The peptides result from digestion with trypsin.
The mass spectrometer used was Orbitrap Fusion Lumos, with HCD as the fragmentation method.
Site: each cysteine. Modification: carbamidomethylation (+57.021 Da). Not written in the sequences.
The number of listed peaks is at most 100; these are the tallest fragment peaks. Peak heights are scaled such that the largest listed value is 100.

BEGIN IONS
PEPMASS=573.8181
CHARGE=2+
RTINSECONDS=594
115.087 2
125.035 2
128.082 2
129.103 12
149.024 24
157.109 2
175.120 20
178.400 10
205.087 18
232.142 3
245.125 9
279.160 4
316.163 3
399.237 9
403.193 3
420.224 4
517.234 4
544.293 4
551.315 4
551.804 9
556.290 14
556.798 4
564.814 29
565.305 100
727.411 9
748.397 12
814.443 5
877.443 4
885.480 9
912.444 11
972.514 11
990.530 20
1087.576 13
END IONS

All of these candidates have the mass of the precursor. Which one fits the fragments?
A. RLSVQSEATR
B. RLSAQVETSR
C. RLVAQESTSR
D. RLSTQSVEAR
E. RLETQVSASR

E, i.e. RLETQVSASR. The b and y ions that match come to 4 for A, 5 for B, 5 for C, 4 for D and 10 for E.

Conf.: 0.99
Peak labels:
mz,ion
175.120,y1
420.224,y4
748.397,y7
877.443,y8
990.530,y9
399.237,b3
727.411,b6
814.443,b7
885.480,b8
972.514,b9
157.109,y1-H2O
245.125,y2-NH3
316.163,y3-NH3
403.193,y4-NH3
564.814,precursor-H2O++
565.305,precursor-NH3++